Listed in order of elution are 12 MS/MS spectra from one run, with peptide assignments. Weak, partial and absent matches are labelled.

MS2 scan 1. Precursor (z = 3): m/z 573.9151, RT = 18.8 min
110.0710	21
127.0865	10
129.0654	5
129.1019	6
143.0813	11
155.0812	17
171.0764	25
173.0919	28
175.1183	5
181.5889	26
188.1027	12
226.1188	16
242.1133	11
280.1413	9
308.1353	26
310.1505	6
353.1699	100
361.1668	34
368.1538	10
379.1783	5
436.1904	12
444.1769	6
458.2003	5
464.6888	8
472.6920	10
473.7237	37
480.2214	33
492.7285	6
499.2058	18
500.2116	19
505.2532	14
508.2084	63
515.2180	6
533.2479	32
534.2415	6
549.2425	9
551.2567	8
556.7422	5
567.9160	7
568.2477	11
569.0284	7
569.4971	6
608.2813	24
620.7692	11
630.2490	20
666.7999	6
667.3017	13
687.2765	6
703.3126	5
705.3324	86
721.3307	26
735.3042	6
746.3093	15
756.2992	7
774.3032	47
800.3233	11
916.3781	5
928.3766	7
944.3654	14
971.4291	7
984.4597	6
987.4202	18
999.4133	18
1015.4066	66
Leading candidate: none found

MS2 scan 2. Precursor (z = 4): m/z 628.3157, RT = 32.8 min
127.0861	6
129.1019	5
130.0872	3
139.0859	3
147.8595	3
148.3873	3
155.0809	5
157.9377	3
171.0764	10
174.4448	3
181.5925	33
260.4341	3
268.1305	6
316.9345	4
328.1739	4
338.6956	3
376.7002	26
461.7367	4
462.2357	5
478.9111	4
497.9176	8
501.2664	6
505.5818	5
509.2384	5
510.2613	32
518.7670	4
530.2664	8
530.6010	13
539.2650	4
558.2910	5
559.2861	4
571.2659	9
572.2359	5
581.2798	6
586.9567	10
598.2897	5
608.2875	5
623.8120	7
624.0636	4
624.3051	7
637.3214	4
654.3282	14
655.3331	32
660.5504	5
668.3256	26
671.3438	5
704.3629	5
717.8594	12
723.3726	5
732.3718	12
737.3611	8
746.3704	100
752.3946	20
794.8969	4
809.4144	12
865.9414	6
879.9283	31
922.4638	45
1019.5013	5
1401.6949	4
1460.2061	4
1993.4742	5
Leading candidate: GPRGETGPAGRP[Oxidation]GEVGPP[Oxidation]GPPGPAGEK
Probability: 35%
Other possibilities: something unlisted (65%)
Peaks accounted for:
a2	127.0861
y1-H2O	129.1019
y1-NH3	130.0872
b2	155.0809
int P[Oxidation]G	171.0764
int GPP[Oxidation]	268.1305
y7^2	328.1739
y8^2	376.7002
y10^2	461.7367
int PP[Oxidation]GPP	462.2357
b15^3	478.9111
b16^3	497.9176
y5	501.2664
int PGPAGE	509.2384
y11^2	510.2613
b11^2	518.7670
b17^3	530.2664
b17^3+i	530.6010
y6	558.2910
b19^3	586.9567
b6	598.2897
prec-H2O^4	623.8120
prec-NH3^4	624.0636
y7	655.3331
b14^2	668.3256
b15^2	717.8594
b16-H2O^2	737.3611
b16^2	746.3704
y8	752.3946
b17^2	794.8969
y9	809.4144
b19^2	879.9283
y10	922.4638

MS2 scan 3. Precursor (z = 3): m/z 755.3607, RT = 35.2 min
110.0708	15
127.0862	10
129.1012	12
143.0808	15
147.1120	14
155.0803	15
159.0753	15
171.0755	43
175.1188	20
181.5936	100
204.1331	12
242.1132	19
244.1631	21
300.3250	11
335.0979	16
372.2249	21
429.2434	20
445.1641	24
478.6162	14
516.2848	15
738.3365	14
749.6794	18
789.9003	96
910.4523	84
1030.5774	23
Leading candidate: no peptide assigned

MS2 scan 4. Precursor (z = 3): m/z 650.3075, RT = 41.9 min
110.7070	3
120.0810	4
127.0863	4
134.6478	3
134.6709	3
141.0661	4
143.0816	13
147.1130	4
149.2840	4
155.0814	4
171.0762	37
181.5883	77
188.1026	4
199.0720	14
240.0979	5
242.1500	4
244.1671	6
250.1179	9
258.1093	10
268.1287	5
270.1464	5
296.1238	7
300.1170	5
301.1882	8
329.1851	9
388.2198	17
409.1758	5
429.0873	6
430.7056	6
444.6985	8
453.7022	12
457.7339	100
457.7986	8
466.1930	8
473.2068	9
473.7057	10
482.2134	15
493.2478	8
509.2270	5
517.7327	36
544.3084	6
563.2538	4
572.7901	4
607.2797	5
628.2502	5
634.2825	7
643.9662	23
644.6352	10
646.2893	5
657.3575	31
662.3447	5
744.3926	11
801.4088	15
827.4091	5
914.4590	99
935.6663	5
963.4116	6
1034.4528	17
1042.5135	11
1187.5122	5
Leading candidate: no confident match

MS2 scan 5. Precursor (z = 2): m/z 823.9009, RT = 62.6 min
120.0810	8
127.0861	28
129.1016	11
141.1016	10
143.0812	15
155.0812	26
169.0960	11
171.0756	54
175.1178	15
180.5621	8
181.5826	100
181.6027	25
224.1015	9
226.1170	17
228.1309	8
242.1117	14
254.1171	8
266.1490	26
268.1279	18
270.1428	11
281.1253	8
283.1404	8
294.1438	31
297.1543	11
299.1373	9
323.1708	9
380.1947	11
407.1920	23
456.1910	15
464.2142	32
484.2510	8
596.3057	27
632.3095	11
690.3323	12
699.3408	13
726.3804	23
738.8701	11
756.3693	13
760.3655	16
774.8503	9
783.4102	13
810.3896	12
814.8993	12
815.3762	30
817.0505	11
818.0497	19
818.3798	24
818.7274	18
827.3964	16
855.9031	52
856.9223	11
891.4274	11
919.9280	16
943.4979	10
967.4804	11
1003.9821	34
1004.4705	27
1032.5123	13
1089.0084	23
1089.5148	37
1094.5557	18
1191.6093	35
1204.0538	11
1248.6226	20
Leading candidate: P[Oxidation]GPMGPPGLAGPPGESGR
Probability: 95%
PTMs: oxidation on P1
Molecular formula: C70H111N21O23S
Share of listed intensity explained: 30%
Protein: Collagen alpha-1(I) chain (COL1A1, P02452)
Peaks accounted for:
a2	143.0812
b2	171.0756
y1	175.1178
int AGP	226.1170
b3	268.1279
int AGPP	323.1708
b5	456.1910
y13^2	596.3057
y15^2	690.3323
y7	699.3408
y16^2	738.8701
y8	756.3693
prec-H2O^2	814.8993
prec-NH3^2	815.3762
y9	827.3964
b10	891.4274
y12	1094.5557
y13	1191.6093
y14	1248.6226

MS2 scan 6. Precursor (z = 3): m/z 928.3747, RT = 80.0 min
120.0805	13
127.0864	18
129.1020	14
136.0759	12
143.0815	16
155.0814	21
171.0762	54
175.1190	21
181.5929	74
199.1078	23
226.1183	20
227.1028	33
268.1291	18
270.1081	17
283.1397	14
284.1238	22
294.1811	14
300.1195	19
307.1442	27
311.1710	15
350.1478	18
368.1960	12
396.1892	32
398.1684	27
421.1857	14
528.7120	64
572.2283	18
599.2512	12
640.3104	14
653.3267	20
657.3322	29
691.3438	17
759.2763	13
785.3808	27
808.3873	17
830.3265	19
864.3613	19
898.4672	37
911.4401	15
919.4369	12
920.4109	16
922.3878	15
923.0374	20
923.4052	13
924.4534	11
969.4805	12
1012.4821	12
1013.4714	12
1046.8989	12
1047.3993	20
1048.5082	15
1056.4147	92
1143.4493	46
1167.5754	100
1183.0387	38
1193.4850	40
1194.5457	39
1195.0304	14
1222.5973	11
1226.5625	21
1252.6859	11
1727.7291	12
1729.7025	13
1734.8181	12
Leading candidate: GNPEPPVSGEMDDN[Deamidated]SLSPEAC[Carbamidomethyl]YEC[Carbamidomethyl]K
Probability: 80%
Other possibilities: something unlisted (20%)
Peaks accounted for:
y1-H2O	129.1020
imm(Y)	136.0759
int PPV	294.1811
y2	307.1442
b4	398.1684
y8^2	528.7120
y9^2	572.2283
y4	599.2512
b7	691.3438
y5	759.2763
y6	830.3265
y18^2	1046.8989
y18^2+i	1047.3993
y8	1056.4147
y9	1143.4493
y21^2	1193.4850

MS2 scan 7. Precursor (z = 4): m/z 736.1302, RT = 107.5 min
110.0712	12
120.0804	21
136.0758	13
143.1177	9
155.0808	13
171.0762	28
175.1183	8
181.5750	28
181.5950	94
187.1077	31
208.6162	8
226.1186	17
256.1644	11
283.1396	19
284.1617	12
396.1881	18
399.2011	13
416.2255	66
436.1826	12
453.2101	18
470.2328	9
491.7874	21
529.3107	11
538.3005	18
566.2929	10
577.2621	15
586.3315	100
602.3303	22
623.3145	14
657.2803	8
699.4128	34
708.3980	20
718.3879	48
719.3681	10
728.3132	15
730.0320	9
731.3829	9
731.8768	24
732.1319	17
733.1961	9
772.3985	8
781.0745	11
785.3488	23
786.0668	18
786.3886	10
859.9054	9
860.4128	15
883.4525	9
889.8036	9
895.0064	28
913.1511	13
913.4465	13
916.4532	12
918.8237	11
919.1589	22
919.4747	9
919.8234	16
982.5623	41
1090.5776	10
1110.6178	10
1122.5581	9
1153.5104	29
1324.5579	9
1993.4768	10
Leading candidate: GPSGEAGTAGPP[Oxidation]GTP[Oxidation]GPQGLLGAP[Oxidation]GILGLPGSR
Probability: 35%
Other possibilities: something unlisted (65%)
Peaks accounted for:
b2	155.0808
y1	175.1183
y4^2	208.6162
int AGP	226.1186
int GPQ	283.1396
int P[Oxidation]GI	284.1617
int P[Oxidation]GPQ	396.1881
y4-NH3	399.2011
y4	416.2255
int P[Oxidation]GPQG	453.2101
y10^2	491.7874
y5	529.3107
int P[Oxidation]GPQGL	566.2929
y6	586.3315
b8	657.2803
y7	699.4128
b9	728.3132
prec-NH3^4	731.8768
prec-NH3^4+i	732.1319
b10	785.3488
y19^2	895.0064
y10	982.5623
y12	1110.6178
b14	1153.5104

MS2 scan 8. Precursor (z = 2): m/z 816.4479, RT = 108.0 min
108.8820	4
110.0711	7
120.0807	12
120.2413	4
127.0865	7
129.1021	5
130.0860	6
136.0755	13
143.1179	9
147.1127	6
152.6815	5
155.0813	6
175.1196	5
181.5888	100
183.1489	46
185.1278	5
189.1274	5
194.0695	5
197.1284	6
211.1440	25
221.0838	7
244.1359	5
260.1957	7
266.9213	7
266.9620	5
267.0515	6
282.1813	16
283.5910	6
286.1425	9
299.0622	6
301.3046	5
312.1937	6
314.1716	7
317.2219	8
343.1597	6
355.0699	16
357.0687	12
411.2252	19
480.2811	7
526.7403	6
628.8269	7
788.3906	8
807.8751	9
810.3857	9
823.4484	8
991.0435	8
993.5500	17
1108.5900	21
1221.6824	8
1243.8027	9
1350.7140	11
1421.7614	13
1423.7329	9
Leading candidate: PLAEIDGIELTYGIK
Probability: 99%
PTMs: none
Molecular formula: C75H122N16O24
Share of listed intensity explained: 42%
Protein: Tenascin (TNC, P24821)
Peaks accounted for:
y1-H2O	129.1021
y1-NH3	130.0860
imm(Y)	136.0755
y1	147.1127
a2	183.1489
b2	211.1440
y2	260.1957
b3	282.1813
int LAE	314.1716
y3	317.2219
b4	411.2252
y4	480.2811
y7	823.4484
y9	993.5500
y10	1108.5900
y11	1221.6824
y12	1350.7140
y13	1421.7614

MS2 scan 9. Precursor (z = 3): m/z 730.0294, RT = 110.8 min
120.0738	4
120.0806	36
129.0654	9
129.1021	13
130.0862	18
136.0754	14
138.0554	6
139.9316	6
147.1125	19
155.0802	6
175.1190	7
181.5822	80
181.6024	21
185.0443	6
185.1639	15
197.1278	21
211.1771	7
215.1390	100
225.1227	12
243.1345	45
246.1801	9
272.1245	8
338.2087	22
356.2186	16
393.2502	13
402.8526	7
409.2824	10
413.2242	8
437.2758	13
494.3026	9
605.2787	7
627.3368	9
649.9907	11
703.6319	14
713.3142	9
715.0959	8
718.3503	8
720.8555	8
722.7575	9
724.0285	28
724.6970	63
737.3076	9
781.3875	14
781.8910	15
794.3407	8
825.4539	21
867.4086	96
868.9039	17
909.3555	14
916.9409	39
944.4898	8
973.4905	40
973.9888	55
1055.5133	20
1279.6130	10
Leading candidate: unassigned

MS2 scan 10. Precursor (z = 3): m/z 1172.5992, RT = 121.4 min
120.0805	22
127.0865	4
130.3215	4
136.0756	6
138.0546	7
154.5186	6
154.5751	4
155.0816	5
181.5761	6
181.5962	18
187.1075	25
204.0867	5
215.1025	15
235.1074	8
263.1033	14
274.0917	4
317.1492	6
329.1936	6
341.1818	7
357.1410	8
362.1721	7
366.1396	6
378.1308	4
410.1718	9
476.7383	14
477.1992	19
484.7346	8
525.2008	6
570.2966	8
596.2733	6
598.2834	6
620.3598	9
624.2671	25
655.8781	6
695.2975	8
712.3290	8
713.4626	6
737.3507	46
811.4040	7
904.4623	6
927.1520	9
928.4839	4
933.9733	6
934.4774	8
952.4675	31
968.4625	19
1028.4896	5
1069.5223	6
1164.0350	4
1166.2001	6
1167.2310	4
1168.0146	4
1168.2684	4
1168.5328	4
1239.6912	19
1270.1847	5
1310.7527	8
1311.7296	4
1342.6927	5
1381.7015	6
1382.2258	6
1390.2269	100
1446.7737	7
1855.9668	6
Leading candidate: DVFDFIPGSDQLNVISC[Carbamidomethyl]QGLAPSQ[Deamidated]GRPGLSLVK
Probability: 85%
Other possibilities: something unlisted (15%)
PTMs: carbamidomethylation on C17 and deamidation on Q24
Molecular formula: C155H247N41O50S
Share of listed intensity explained: 57%
Protein: Collagen alpha-1(VI) chain (COL6A1, P12109)
Peaks accounted for:
imm(F)	120.0805
int PG-CO	127.0865
int PG	155.0816
a2	187.1075
b2	215.1025
int FD-CO	235.1074
int FD	263.1033
int PGSD	357.1410
b3	362.1721
int FDF	410.1718
b4	477.1992
a5	596.2733
int PGSDQL	598.2834
y12^2	620.3598
b5	624.2671
y13^2	655.8781
y7	713.4626
b6	737.3507
y18^2	928.4839
y12	1239.6912
y13	1310.7527
y27-NH3^2	1381.7015
y27^2	1390.2269
y28^2	1446.7737
y18	1855.9668

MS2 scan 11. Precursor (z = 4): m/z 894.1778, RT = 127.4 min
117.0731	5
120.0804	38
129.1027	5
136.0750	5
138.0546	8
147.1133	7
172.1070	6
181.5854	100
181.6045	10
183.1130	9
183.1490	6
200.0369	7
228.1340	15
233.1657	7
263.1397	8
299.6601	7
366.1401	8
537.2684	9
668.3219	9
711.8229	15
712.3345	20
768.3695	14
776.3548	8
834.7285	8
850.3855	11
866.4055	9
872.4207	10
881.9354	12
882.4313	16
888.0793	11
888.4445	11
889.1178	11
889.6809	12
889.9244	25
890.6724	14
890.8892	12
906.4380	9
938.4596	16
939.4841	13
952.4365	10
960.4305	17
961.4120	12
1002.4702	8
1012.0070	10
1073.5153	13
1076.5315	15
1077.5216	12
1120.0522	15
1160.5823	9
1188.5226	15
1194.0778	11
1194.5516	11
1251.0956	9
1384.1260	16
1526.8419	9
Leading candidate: KLDTN[Deamidated]SDGQLDFSEFLNLIGGLAM[Oxidation]AC[Carbamidomethyl]HDSFLK
Probability: 65%
Other possibilities: KLDTNSDGQ[Deamidated]LDFSEFLNLIGGLAM[Oxidation]AC[Carbamidomethyl]HDSFLK (15%); something unlisted (20%)
The peaks do not settle the modification site.
Peaks accounted for under the best match:
imm(F)	120.0804
y1-H2O	129.1027
y1	147.1133
int IGG	228.1340
b10^2	537.2684
b13^2	711.8229
y14^2	768.3695
b14^2	776.3548
y16^2	881.9354
y16^2+i	882.4313
prec-H2O^4	889.6809
prec-NH3^4	889.9244
b16^2	906.4380
y17^2	938.4596
b9	960.4305
y18^2	1012.0070
b10	1073.5153
b19^2	1076.5315
y20^2	1120.0522
b11	1188.5226
y22^2	1251.0956

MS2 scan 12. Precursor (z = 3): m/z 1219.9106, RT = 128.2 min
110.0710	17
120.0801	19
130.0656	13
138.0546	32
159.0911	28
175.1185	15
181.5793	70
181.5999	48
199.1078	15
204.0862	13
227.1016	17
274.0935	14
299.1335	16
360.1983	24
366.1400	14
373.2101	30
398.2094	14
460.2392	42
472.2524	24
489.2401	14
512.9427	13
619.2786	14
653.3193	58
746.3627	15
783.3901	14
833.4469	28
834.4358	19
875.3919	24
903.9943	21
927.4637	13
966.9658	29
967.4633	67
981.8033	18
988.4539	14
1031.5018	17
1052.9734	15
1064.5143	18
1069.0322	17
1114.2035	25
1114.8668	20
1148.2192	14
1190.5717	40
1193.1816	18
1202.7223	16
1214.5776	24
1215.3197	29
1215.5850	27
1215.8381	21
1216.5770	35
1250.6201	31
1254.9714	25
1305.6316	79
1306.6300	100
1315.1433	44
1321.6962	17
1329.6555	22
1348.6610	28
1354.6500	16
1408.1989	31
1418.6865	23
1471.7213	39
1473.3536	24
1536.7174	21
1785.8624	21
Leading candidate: GPELGSLELVEDDTVDSDATN[Deamidated]GLIDLLEQEEGQR
Probability: 85%
Other possibilities: something unlisted (15%)
PTMs: deamidation on N21
Molecular formula: C152H245N39O65
Share of listed intensity explained: 12%
Protein: Ankyrin-1 (ANK1, P16157)
Peaks accounted for:
y1	175.1185
y3	360.1983
y4	489.2401
b8	783.3901
y7	875.3919
y8	988.4539
y10	1216.5770
y11	1329.6555
b13	1354.6500
b15-H2O	1536.7174

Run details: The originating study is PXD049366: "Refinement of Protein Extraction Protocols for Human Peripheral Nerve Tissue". Taxonomy: Homo sapiens. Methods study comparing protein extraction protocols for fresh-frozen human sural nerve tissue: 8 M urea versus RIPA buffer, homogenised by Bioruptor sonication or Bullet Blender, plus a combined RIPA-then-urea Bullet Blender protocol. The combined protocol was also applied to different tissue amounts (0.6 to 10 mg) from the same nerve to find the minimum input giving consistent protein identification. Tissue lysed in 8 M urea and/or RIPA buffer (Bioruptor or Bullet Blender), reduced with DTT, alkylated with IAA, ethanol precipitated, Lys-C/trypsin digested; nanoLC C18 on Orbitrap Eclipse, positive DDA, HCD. Recorded for this sample: material: sural nerve tissue, fresh frozen; extract: 8 M urea, Bioruptor sonication. Digestion was done with trypsin. The measurements used Orbitrap Eclipse as the mass spectrometer and HCD for fragmentation.